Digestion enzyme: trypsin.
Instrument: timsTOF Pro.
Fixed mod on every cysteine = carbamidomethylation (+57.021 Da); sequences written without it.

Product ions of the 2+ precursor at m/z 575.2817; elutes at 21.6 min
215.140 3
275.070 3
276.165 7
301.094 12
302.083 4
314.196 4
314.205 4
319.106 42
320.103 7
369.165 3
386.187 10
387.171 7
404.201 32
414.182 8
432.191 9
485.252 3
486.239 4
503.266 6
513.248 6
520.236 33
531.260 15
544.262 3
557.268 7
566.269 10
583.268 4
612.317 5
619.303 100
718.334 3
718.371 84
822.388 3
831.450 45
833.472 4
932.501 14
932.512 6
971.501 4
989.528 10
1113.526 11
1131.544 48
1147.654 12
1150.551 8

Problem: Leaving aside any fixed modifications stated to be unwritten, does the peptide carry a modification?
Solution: No modification to report.

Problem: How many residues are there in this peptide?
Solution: 10 amino acid residues.

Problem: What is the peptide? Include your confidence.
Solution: CGTLVVDETR, 99%

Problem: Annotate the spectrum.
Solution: 215.140 is int. TL; 276.165 is y2; 301.094 is b3-H2O; 314.205 is int. TLV; 319.106 is b3; 414.182 is b4-H2O; 432.191 is b4; 503.266 is a5; 513.248 is b5-H2O; 520.236 is y4; 531.260 is b5; 566.269 is parent-H2O²⁺; 612.317 is b6-H2O; 619.303 is y5; 718.371 is y6; 831.450 is y7; 932.501 is y8; 971.501 is y9-H2O; 989.528 is y9